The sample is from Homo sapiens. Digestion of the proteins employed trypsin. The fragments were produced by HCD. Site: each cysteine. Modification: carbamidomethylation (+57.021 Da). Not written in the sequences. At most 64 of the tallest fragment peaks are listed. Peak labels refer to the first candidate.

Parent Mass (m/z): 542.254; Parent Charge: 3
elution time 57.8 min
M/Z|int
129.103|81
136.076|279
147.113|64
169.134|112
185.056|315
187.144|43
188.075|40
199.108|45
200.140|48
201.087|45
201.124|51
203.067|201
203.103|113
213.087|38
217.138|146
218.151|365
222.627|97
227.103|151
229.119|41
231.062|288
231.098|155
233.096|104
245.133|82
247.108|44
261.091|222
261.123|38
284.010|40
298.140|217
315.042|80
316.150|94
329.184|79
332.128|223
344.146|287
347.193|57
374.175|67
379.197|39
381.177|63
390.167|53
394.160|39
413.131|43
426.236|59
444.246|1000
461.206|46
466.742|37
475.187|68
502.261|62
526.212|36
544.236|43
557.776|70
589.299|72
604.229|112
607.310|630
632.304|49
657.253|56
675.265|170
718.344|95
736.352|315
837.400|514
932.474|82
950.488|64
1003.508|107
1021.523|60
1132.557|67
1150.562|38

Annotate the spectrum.
- 147.113: y1
- 218.151: y2
- 347.193: y3
- 444.246: y4
- 222.627: y4++
- 607.310: y5
- 736.352: y6
- 837.400: y7
- 950.488: y8
- 1021.523: y9
- 1150.562: y10
- 231.062: b2
- 344.146: b3
- 475.187: b4
- 604.229: b5
- 675.265: b6
- 129.103: y1-H2O
- 200.140: y2-H2O
- 201.124: y2-NH3
- 329.184: y3-H2O
- 426.236: y4-H2O
- 589.299: y5-H2O
- 718.344: y6-H2O
- 932.474: y8-H2O
- 466.742: y8-H2O++
- 1003.508: y9-H2O
- 502.261: y9-H2O++
- 1132.557: y10-H2O
- 632.304: y11-H2O++
- 657.253: b6-H2O
- 203.067: a2
- 316.150: a3
- 199.108: int. PE-CO
- 201.087: int. EA
- 203.103: int. TE-CO
- 213.087: int. TE-H2O
- 217.138: int. LM-CO
- 227.103: int. PE
- 229.119: int. DL
- 231.098: int. TE
- 233.096: int. ME-CO
- 245.133: int. LM
- 261.091: int. ME
- 261.123: int. YP
- 298.140: int. PEA
- 332.128: int. MEA
- 374.175: int. LME
- 390.167: int. EYP
- 394.160: int. TEY
- 461.206: int. YPEA
- 136.076: immonium Y

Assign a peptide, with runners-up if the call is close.
1. DDLMEALTEYPEAK	secure, 99%

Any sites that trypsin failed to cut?
No.

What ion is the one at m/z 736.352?
For m/z 736.352, the assignment is y6: the last 6 residues (EYPEAK), charge 1+.

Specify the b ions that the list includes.
b2, b3, b4, b5 and b6.